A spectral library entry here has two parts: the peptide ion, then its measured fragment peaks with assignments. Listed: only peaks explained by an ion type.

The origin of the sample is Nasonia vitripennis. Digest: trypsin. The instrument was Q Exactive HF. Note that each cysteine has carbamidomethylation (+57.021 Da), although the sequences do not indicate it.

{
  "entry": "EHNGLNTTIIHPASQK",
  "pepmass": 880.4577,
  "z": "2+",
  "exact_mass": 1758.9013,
  "mz": [129.1022, 249.0967, 258.1444, 267.1075, 362.1998, 363.1419, 381.1493, 420.1611, 438.1707, 523.2624, 530.2917, 551.2569, 647.2838, 649.3398, 665.2970, 667.3477, 747.4110, 780.4433, 807.4068, 815.9369, 816.4364, 871.4527, 893.5193, 980.4793, 994.5636, 1076.5360, 1093.5682, 1095.6101, 1209.6539, 1212.6243, 1213.6051, 1230.6183, 1379.7660, 1493.7997],
  "intensity": [37, 24, 5, 47, 11, 13, 22, 18, 5, 7, 100, 16, 5, 12, 4, 32, 7, 22, 7, 13, 18, 44, 13, 6, 12, 6, 13, 14, 32, 6, 13, 18, 21, 30],
  "annotation": ["y1-H2O", "b2-H2O", "y2-NH3", "b2", "y3", "b3-H2O", "b3", "b4-H2O", "b4", "a5", "y5", "b5", "b6-H2O", "y6-H2O", "b6", "y6", "y14²⁺", "y7", "b15²⁺", "y15²⁺", "y15²⁺+i", "parent-H2O²⁺", "y8", "b9", "y9", "b10-NH3", "b10", "y10", "y11", "b11-H2O", "b11-NH3", "b11", "y13", "y14"]
}
Match probability: 0.99

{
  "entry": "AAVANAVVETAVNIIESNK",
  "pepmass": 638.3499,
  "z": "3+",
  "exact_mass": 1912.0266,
  "mz": [143.0815, 143.1176, 147.1129, 171.1125, 173.0916, 186.0873, 200.1389, 201.1228, 214.1184, 228.1341, 229.1171, 242.1495, 257.1233, 261.1562, 285.1563, 313.1863, 341.2170, 348.1871, 356.1910, 427.2244, 459.2166, 477.2290, 481.2344, 498.2666, 580.3096, 590.3139, 597.3369, 696.4063, 703.3991, 800.4092, 817.4383, 825.4422, 908.4825, 916.5104, 979.5195, 987.5394, 1088.5902, 1217.6383, 1316.6964],
  "intensity": [22, 13, 14, 14, 9, 13, 26, 9, 18, 16, 9, 33, 19, 13, 23, 11, 9, 39, 21, 10, 17, 49, 24, 23, 29, 100, 24, 12, 36, 10, 84, 9, 14, 46, 13, 21, 27, 19, 17],
  "annotation": ["b2", "internal AV-CO", "y1", "internal AV", "internal TA", "internal AN", "internal NI-CO", "internal VE-CO", "internal VN", "internal NI", "internal VE", "b3", "internal ANA", "y2", "internal VAN", "b4", "internal NII", "y3", "internal AVAN", "b5", "y4-H2O", "y4", "b6-NH3", "b6", "b7-NH3", "y5", "b7", "b8", "y6", "y7-NH3", "y7", "b9", "b10-H2O", "y8", "b11-H2O", "y9", "y10", "y11", "y12"]
}
Match probability: 0.99

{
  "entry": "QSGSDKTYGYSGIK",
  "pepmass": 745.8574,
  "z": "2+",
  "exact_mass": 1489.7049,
  "mz": [129.1021, 130.0867, 136.0751, 147.1125, 188.1024, 198.0875, 199.0700, 216.0974, 260.1952, 317.2176, 404.2492, 457.1658, 585.2679, 601.2922, 624.3372, 629.3017, 638.3065, 681.8282, 687.2934, 736.8534, 737.3467, 787.3978, 867.3713, 870.4319, 888.4423, 907.3834, 1016.5457, 1131.5593, 1213.4963, 1214.4910, 1218.5995, 1231.5168, 1275.6158, 1345.6227],
  "intensity": [31, 10, 6, 21, 2, 3, 2, 5, 4, 8, 9, 7, 2, 9, 9, 2, 5, 12, 5, 48, 100, 13, 2, 3, 19, 2, 11, 2, 2, 5, 3, 2, 8, 2],
  "annotation": ["y1-H2O", "y1-NH3", "imm(Y)", "y1", "a2", "b2-H2O", "b2-NH3", "b2", "y2", "y3", "y4", "b5-H2O", "b6-H2O", "y11-NH3²⁺", "y6", "y12-H2O²⁺", "y12²⁺", "y13²⁺", "b7-NH3", "parent-H2O²⁺", "parent-NH3²⁺", "y7", "b8", "y8-H2O", "y8", "b9-NH3", "y9", "y10", "b12-H2O", "b12-NH3", "y11", "b12", "y12", "y13-NH3"]
}
Match probability: 0.99

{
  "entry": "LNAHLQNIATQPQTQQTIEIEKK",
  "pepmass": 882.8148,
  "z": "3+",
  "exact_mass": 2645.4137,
  "mz": [226.1183, 228.1341, 230.1136, 275.2070, 327.1662, 404.2509, 436.2302, 452.7503, 538.8005, 549.3143, 646.3752, 677.3682, 712.8928, 713.3887, 721.8960, 777.4124, 791.4175, 860.5021, 904.4993, 975.5403, 988.5668, 1049.5680, 1058.5770, 1076.5839, 1116.6278, 1186.6276, 1204.6384, 1217.6738, 1425.7673, 1442.7831],
  "intensity": [31, 7, 14, 16, 13, 13, 12, 17, 7, 12, 16, 14, 12, 18, 88, 13, 35, 18, 38, 41, 14, 7, 17, 17, 16, 24, 52, 42, 15, 100],
  "annotation": ["internal QP", "b2", "internal TQ", "y2", "internal TQP", "y3", "b4", "b8²⁺", "b10²⁺", "b5", "y5", "b6", "y12-H2O²⁺", "y12-NH3²⁺", "y12²⁺", "y13-NH3²⁺", "b7", "y7", "b8", "b9", "y8", "y18²⁺", "b10-H2O", "b10", "y9", "b21²⁺", "b11", "y10", "y12-NH3", "y12"]
}
Match probability: 0.99

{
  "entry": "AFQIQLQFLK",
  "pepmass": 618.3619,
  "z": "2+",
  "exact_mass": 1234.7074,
  "mz": [86.0969, 101.0713, 120.0810, 129.1022, 130.0861, 147.1126, 191.1177, 214.1548, 219.1127, 242.1500, 260.1976, 276.1338, 347.1714, 370.2070, 389.2171, 407.2669, 518.3025, 535.3222, 648.4073, 759.4432, 776.4676, 889.5488, 1000.5845, 1017.6044],
  "intensity": [46, 69, 100, 27, 14, 34, 80, 12, 36, 17, 13, 19, 28, 9, 10, 23, 9, 18, 26, 17, 31, 51, 18, 22],
  "annotation": ["imm(L/I)", "imm(Q)", "imm(F)", "y1-H2O", "y1-NH3", "y1", "a2", "internal QI-CO", "b2", "internal QI", "y2", "internal FQ", "b3", "internal QIQ", "internal FQI", "y3", "y4-NH3", "y4", "y5", "y6-NH3", "y6", "y7", "y8-NH3", "y8"]
}
Match probability: 0.99

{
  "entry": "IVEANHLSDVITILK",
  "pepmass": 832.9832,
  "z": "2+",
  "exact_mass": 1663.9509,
  "mz": [129.1022, 130.0862, 147.1126, 185.1647, 201.1229, 213.1594, 215.1388, 229.1189, 242.1854, 260.1962, 342.2021, 373.2798, 413.2390, 414.1959, 474.3274, 527.2811, 539.7802, 569.8445, 626.8653, 636.3480, 637.8391, 646.8411, 662.3871, 664.3392, 686.4813, 717.9008, 718.3967, 726.9039, 776.4404, 777.4273, 823.9676, 824.4703, 888.5410, 979.4795, 1001.6230, 1078.5493, 1138.6783, 1191.6403, 1252.7141, 1274.6730, 1292.6851, 1387.7469, 1405.7644, 1452.8060, 1518.8472],
  "intensity": [86, 43, 68, 77, 33, 76, 17, 29, 20, 100, 40, 34, 18, 17, 58, 26, 21, 21, 19, 36, 53, 28, 30, 54, 23, 17, 22, 58, 34, 55, 17, 57, 75, 55, 59, 74, 41, 54, 26, 71, 37, 25, 18, 25, 19],
  "annotation": ["y1-H2O", "y1-NH3", "y1", "a2", "internal LS", "b2", "internal IT", "internal VE", "y2-H2O", "y2", "b3", "y3", "b4", "internal VEAN", "y4", "b5", "b10²⁺", "y10²⁺", "y11²⁺", "a6", "b12-H2O²⁺", "b12²⁺", "y12²⁺", "b6", "y6", "y13-H2O²⁺", "y13-NH3²⁺", "y13²⁺", "y14²⁺", "b7", "parent-H2O²⁺", "parent-NH3²⁺", "y8", "b9", "y9", "b10", "y10", "b11", "y11", "b12-H2O", "b12", "b13-H2O", "b13", "y13", "b14"]
}
Match probability: 0.99